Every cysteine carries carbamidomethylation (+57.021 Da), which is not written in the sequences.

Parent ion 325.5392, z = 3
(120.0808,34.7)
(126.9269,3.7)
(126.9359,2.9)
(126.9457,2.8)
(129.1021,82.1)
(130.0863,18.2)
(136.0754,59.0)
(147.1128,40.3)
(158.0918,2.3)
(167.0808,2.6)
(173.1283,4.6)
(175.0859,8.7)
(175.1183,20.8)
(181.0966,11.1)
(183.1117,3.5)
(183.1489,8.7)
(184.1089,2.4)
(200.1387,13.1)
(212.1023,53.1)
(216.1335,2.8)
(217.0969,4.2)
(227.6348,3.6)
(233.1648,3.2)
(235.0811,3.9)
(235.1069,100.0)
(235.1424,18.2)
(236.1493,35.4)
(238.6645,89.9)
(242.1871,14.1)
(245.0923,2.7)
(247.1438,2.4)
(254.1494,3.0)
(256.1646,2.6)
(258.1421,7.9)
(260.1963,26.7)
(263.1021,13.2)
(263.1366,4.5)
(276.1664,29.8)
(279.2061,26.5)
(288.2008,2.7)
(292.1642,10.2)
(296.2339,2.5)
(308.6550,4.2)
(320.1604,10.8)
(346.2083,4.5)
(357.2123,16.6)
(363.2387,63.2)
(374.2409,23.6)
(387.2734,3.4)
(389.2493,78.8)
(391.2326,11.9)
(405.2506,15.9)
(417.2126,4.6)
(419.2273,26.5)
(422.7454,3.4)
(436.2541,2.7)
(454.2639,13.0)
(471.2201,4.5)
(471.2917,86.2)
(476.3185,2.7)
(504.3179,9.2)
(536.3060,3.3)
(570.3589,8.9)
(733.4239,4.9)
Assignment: IKYVPNLK (prob. 99%)
Modifications: none | From protein: Contactin-associated protein-like 2 (Cntnap2, A0A2B4SVV2) | Protein positions: 500-507 | Species: Stylophora pistillata | Neutral mass: 973.596 Da | Cleavage: one end was not made by the enzyme | Order not fixed by the main ion series: I1-K2
Annotated peaks: 147.1128: y1 +K, 260.1963: y2 +L, 374.2409: y3 +N, 471.2917: y4 +P, 236.1493: y4++, 570.3589: y5 +V, 733.4239: y6 +Y, 242.1871: b2 +IK, 405.2506: b3 +Y, 504.3179: b4 +V, 129.1021: y1-H2O, 130.0863: y1-NH3, 357.2123: y3-NH3, 454.2639: y4-NH3, 227.6348: y4-NH3++, 422.7454: y7-NH3++, 391.2326: internal KYV, 136.0754: immonium Y

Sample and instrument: Digestion of the proteins employed trypsin. Peptides were fragmented with HCD.